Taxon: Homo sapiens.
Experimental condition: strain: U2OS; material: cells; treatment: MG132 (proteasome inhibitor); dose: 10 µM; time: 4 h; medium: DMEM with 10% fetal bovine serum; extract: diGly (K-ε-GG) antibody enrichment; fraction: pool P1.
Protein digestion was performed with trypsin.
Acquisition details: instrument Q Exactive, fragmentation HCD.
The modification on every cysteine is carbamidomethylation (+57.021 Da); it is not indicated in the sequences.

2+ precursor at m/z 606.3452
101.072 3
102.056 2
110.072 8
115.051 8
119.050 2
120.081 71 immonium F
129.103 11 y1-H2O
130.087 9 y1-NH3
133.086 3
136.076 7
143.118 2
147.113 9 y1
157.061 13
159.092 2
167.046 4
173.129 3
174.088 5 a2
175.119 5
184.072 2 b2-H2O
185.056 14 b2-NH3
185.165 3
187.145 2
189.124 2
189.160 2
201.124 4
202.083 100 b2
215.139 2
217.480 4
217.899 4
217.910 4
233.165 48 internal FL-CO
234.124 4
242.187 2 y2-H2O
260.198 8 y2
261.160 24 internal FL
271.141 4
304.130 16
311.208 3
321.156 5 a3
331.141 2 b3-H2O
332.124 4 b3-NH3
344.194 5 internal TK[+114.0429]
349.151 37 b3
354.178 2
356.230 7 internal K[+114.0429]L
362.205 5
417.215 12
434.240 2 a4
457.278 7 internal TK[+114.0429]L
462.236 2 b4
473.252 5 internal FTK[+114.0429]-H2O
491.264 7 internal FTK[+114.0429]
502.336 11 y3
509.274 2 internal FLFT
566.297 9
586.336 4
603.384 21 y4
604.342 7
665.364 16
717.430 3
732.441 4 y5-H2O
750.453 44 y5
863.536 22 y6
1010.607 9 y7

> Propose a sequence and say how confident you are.
- SNFLFTK[+114.0429]LK (0.99)

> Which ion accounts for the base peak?
The ion b2 accounts for m/z 202.083: the first 2 residues (SN), charge 1+.

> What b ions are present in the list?
b2, b3 and b4.